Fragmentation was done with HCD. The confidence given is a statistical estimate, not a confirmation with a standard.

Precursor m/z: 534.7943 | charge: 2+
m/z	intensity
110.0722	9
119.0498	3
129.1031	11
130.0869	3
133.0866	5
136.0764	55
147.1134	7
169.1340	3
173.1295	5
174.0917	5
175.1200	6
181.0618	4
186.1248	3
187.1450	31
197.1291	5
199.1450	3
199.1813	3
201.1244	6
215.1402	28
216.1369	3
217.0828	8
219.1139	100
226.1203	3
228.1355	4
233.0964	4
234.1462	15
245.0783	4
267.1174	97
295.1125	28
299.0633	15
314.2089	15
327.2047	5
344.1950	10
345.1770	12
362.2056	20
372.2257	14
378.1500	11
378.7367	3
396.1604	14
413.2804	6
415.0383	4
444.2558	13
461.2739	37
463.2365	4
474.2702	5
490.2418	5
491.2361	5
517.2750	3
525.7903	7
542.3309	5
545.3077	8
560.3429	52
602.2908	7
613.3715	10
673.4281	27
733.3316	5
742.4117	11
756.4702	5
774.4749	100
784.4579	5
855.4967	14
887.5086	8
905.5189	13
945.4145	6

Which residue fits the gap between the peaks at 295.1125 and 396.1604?
The difference is 101.0479, which corresponds to threonine (T), residue mass 101.0477.

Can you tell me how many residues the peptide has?
A total of 9 residues.

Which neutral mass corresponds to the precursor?
Subtract 1.00728 from the m/z and multiply the result by 2: 1067.574 Da.

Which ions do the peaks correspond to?
147.1134 -> y1 | 234.1462 -> y2 | 362.2056 -> y3 | 461.2739 -> y4 | 560.3429 -> y5 | 673.4281 -> y6 | 774.4749 -> y7 | 905.5189 -> y8 | 295.1125 -> b2 | 396.1604 -> b3 | 129.1031 -> y1-H2O | 130.0869 -> y1-NH3 | 216.1369 -> y2-H2O | 344.1950 -> y3-H2O | 345.1770 -> y3-NH3 | 542.3309 -> y5-H2O | 756.4702 -> y7-H2O | 378.7367 -> y7-H2O++ | 887.5086 -> y8-H2O | 444.2558 -> y8-H2O++ | 378.1500 -> b3-H2O | 491.2361 -> b4-H2O | 267.1174 -> a2 | 525.7903 -> prec-H2O++ | 199.1450 -> internal VV | 228.1355 -> internal VQ | 233.0964 -> internal MT | 314.2089 -> internal TLV | 327.2047 -> internal VVQ | 413.2804 -> internal TLVV | 136.0764 -> immonium Y

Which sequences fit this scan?
YMTLVVQSK
Estimated confidence: high
Probably co-isolated: TLIEAGLPQK, charge 2, m/z 535.32; its peaks: 215.1402 -> b2 | 372.2257 -> y3 | 613.3715 -> y6 | 742.4117 -> y7 | 855.4967 -> y8